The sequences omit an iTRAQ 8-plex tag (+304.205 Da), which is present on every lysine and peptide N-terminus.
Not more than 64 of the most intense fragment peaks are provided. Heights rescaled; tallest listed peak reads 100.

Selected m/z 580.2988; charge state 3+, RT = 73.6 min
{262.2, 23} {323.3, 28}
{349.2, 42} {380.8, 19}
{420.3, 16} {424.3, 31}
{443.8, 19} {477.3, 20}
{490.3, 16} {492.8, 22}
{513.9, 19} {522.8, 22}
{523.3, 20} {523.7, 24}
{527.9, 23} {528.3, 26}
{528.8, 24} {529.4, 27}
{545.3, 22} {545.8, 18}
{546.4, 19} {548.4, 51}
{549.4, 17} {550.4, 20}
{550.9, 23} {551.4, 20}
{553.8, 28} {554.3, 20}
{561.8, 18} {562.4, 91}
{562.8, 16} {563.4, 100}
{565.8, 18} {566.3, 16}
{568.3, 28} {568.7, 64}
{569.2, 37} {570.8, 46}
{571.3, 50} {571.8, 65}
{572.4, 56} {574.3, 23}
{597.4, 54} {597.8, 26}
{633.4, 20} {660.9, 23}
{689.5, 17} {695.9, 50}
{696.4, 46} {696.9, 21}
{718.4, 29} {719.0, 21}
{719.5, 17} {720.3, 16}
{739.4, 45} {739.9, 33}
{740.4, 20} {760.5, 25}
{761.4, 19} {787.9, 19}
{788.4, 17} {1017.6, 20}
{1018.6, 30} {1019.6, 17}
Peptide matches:
* AAELASGDSANVSSR (confidence 90%)
Chemical formula: C63[13C]7H119N22[15N]O28
Mass error: -3.1 ppm
Cleavages seen: 6 of 14
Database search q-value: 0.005
Interpreted peaks: y2 262.2 | y3 349.2 | y10++ 490.3 | a3 548.4 | b9++ 553.8 | y5 562.4 | y6 633.4 | b4 689.5 | b12++ 695.9 | b13++ 739.4 | b5 760.5

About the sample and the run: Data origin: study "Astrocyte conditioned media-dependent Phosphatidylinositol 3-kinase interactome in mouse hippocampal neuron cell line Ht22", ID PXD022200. The sample originates from Mus musculus. Sample conditions: strain: Ht22; material: cells; extract: PI3K p85 immunoprecipitate; mixed channels: astrocyte conditioned media x3, cell-free media x3, blocking-peptide negative control. Proteins were subjected to digestion with trypsin. Measured on Orbitrap Fusion (CID). Expect fragment mass errors of up to 0.5 m/z.